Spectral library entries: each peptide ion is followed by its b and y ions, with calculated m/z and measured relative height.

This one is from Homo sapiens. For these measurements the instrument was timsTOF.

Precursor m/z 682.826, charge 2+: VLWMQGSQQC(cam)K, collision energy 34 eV
307.143;15 y2,
399.239;22 b3,
435.202;33 y3,
530.280;38 b4,
563.261;35 y4,
650.293;22 y5,
658.338;21 b5,
707.314;100 y6,
715.360;15 b6,
802.392;32 b7,
835.373;67 y7,
930.450;15 b8,
966.413;45 y8,
1152.492;32 y9

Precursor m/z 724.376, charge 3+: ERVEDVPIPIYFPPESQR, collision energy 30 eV
413.209;51 b7 2+,
430.717;46 y7 2+,
518.277;65 b9 2+,
519.252;77 y4,
574.819;60 b10 2+,
616.305;80 y5,
617.317;57 y10 2+,
656.351;74 b11 2+,
713.358;89 y6,
728.357;37 b6,
729.885;50 b12 2+,
825.410;45 b7,
860.426;65 y7,
938.494;100 b8,
1021.539;53 y17 2+,
1023.489;34 y8,
1148.631;34 b10,
1233.626;30 y10,
1311.694;24 b11,
1458.763;29 b12

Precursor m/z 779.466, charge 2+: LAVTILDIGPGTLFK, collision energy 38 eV
284.197;26 b3,
385.245;25 b4,
407.265;17 y3,
498.329;42 b5,
565.334;36 y5,
611.413;22 b6,
662.387;49 y6,
719.409;88 y7,
726.440;28 b7,
832.493;16 y8,
839.524;29 b8,
896.545;16 b9,
947.520;76 y9,
993.598;16 b10,
1060.604;100 y10,
1173.688;21 y11,
1274.735;21 y12,
1373.804;14 y13

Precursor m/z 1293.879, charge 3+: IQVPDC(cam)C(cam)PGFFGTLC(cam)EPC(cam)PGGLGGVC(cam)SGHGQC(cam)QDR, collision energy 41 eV
341.218;77 b3,
578.235;88 y4,
873.359;100 b7,
970.412;94 b8,
999.920;73 y19 2+

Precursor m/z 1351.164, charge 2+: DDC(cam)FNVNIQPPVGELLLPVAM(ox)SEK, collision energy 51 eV
581.260;46 y5,
652.203;41 b5,
751.272;26 b6,
777.381;100 y7,
865.315;32 b7,
890.465;54 y8,
978.399;40 b8,
1106.457;33 b9,
1302.697;45 y12,
1595.871;32 y15,
1698.779;28 b15

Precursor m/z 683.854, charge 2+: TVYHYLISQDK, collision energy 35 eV
477.230;51 y4,
501.246;36 b4,
590.314;40 y5,
664.309;73 b5,
703.398;40 y6,
777.393;38 b6,
866.462;100 y7,
890.477;63 b7,
1003.521;49 y8,
1105.568;45 b9,
1166.584;77 y9